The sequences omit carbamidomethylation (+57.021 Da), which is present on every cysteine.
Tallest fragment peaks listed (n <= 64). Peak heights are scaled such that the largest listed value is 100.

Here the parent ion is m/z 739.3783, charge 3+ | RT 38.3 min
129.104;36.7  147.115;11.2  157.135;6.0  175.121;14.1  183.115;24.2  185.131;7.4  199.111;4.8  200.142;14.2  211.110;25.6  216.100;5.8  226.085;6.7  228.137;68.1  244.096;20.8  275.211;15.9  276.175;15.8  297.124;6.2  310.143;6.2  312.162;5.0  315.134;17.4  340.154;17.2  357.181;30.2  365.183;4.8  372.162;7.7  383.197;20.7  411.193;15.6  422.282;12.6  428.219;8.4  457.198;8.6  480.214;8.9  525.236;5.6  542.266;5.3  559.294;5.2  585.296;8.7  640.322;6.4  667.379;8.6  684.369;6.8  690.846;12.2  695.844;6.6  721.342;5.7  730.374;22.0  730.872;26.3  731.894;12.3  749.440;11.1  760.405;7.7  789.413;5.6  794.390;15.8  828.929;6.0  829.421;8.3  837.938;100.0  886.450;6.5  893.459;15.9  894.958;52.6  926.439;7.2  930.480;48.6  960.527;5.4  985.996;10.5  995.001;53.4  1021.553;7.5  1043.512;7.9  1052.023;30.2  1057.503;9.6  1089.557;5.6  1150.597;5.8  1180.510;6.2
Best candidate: LNEANPDELRAEDNNVFKK - firm
Modifications: none
Formula: C94H150N28O34
Precursor error: +11.8 ppm
Matched intensity: 70%
Bond coverage: 12 of 18
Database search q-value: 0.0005
Order taken from the database: L9-D13, N14-V16
Ions assigned:
y1 147.115
y2 275.211
y3 422.282
y6 749.440
y11²⁺ 667.379
y12²⁺ 731.894
y13²⁺ 789.413
y14²⁺ 837.938
y15²⁺ 894.958
y16²⁺ 930.480
y17²⁺ 995.001
y18²⁺ 1052.023
b2 228.137
b3 357.181
b4 428.219
b5 542.266
y1-H2O 129.104
y14-H2O²⁺ 828.929
y14-NH3²⁺ 829.421
y15-NH3²⁺ 886.450
y17-H2O²⁺ 985.996
y18-NH3²⁺ 1043.512
b2-NH3 211.110
b3-NH3 340.154
b4-NH3 411.193
b5-NH3 525.236
a2 200.142
internal NE-CO 216.100
internal NE-H2O 226.085
internal NE 244.096
internal FK 276.175
internal NEA-H2O 297.124
internal NEA 315.134

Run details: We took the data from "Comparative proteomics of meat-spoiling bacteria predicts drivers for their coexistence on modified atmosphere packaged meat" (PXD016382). Sample details: material: bacterial cells; medium: meat simulation medium; time: exponential growth phase. Cleaved with trypsin. Instrument: Q Exactive HF-X; fragmentation: HCD.